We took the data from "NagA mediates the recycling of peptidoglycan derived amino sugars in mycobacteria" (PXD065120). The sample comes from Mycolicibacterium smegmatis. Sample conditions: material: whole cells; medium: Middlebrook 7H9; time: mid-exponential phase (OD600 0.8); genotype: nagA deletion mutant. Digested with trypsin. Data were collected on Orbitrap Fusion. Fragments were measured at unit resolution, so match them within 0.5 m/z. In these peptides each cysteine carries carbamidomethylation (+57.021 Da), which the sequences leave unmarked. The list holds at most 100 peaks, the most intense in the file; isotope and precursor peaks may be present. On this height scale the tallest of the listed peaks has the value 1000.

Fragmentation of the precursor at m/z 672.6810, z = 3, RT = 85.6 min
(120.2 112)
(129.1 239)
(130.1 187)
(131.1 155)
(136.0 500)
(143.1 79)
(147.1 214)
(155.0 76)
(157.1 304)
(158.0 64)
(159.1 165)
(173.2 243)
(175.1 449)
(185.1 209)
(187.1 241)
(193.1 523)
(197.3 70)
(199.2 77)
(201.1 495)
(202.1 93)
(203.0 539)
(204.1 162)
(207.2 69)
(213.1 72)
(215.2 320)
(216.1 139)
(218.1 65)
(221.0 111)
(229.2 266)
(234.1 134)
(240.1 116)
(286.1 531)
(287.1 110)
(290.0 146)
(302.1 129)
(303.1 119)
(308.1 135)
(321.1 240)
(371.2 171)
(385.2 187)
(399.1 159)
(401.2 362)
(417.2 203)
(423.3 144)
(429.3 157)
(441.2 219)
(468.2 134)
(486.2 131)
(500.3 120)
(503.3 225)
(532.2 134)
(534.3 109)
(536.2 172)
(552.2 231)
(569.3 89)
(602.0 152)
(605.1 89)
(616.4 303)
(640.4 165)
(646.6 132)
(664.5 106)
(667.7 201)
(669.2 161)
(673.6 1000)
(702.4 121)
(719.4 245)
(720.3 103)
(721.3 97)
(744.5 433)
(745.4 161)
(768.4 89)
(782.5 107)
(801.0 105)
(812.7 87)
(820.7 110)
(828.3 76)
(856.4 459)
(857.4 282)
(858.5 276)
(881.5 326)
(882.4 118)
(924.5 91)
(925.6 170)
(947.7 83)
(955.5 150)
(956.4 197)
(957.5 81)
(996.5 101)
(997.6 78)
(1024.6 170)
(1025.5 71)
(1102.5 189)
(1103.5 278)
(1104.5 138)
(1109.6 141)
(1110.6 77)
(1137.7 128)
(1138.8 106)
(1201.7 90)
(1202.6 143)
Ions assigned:
b2 203.0
y8 856.4
a2 175.1
y8 isotope 857.4
y7 719.4
y3 321.1
y1-H2O 129.1
y10++ 552.2
y1 147.1
b4 417.2
y10 1102.5
b4-H2O 399.1
y9 955.5
y2 234.1
b3 302.1
b7 or y7-NH3 702.4
imm(F) 120.2
y7 isotope 720.3
y11 1201.7
b6-H2O 569.3
Proposed peptide: SDVDLGDIVFVHGEVISSK
P(correct): 99%
Modified residues: none
Formula: C89H142N22O31
Monoisotopic mass: 2015.0211 Da
Precursor mass error: +0.0 ppm
Explained intensity: 23%
Bonds covered: 11 of 18
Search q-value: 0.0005